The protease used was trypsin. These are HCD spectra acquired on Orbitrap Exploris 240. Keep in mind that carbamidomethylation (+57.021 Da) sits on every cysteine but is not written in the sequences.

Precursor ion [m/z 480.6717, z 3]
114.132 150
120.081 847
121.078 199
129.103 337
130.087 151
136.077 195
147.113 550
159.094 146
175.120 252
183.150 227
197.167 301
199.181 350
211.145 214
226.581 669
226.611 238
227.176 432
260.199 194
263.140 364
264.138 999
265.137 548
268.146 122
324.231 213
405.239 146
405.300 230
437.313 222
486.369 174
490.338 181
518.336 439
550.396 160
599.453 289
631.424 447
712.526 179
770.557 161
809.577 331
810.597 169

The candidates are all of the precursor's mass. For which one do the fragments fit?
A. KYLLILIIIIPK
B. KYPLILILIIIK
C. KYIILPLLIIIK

KYIILPLLIIIK, candidate C. b and y ions that find a matching peak: 5 for A, 5 for B and 7 for C.

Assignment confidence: confident
Marked peaks: y1-H2O at 129.103; y1-NH3 at 130.087; imm. Y at 136.077; y1 at 147.113; y2 at 260.199; int(ILP) at 324.231; y7++ at 405.300; int(IILP) at 437.313; y4 at 486.369; b4 at 518.336; int(PLLII) at 550.396; y5 at 599.453; b5 at 631.424